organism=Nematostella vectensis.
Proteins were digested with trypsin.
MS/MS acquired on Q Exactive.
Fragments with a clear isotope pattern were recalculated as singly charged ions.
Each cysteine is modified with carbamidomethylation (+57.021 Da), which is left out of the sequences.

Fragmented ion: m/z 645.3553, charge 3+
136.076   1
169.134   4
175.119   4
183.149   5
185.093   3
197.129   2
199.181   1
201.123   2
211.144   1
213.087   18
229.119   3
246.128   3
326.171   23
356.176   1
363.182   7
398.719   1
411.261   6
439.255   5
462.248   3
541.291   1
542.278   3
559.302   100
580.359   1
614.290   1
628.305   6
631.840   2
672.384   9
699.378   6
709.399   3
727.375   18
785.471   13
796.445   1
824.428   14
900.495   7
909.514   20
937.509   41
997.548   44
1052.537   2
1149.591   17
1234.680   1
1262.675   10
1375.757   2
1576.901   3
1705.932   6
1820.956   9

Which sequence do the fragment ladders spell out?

At charge 3+, a precursor m/z of 645.3553 gives a neutral mass of 1933.044 Da.

Stepping through the y ions from the C-terminus, beginning from water plus a proton (19.018):
y1 175.119: +156.101 = R
y3 363.182: +188.063 = tentatively G + M, or S + T, order unknown
y4 462.248: +99.066 = V
y5 559.302: +97.054 = P
y6 672.384: +113.082 = L/I
y7 785.471: +113.087 = L/I
y8 900.495: +115.024 = D
y9 997.548: +97.053 = P
y 1576.901: +579.353 = a stretch that the mass alone does not identify
y 1705.932: +129.031 = E
y 1820.956: +115.024 = D
Going from the last y ion to the whole peptide (MH+): 113.10 = L/I

The b series is read from the N-terminus and starts from a proton (1.007):
b2 229.119: +228.112 = tentatively D + L/I, or E + V, or M + P, order unknown
b 628.305: +399.186 = a stretch that the mass alone does not identify
b 727.375: +99.070 = V
b 824.428: +97.053 = P
b 937.509: +113.081 = L/I
b 1149.591: +212.082 = tentatively D + P, order unknown
b 1262.675: +113.084 = L/I
b 1375.757: +113.082 = L/I

Between the cleavages of b 628.305 and y 1576.901, by the precursor mass: 270.15 = tentatively N + R, order unknown

Combined: LDE<270.15>VPLPDLLPV<188.063>R. These steps give only the mass of each gap. Mass does not tell L from I, so L stands for either.

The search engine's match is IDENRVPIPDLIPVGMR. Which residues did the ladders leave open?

NR weighs 270.144, for the gap of 270.15.
GM weighs 188.062, for the gap of 188.063.
The peptide's calculated mass is 1933.046 Da.

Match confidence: 0.99
Peak labels:
  169.134 internal VP-CO
  175.119 y1
  183.149 internal PI-CO
  185.093 internal PD-CO
  197.129 internal VP
  201.123 a2
  211.144 internal PI
  213.087 internal PD
  229.119 b2
  326.171 internal IPD
  363.182 y3
  439.255 internal IPDL
  462.248 y4
  542.278 y5-NH3
  559.302 y5
  628.305 b5
  631.840 b11 2+
  672.384 y6
  699.378 a6
  727.375 b6
  785.471 y7
  824.428 b7
  900.495 y8
  909.514 a8
  937.509 b8
  997.548 y9
  1149.591 b10
  1234.680 a11
  1262.675 b11
  1375.757 b12
  1576.901 y14
  1705.932 y15
  1820.956 y16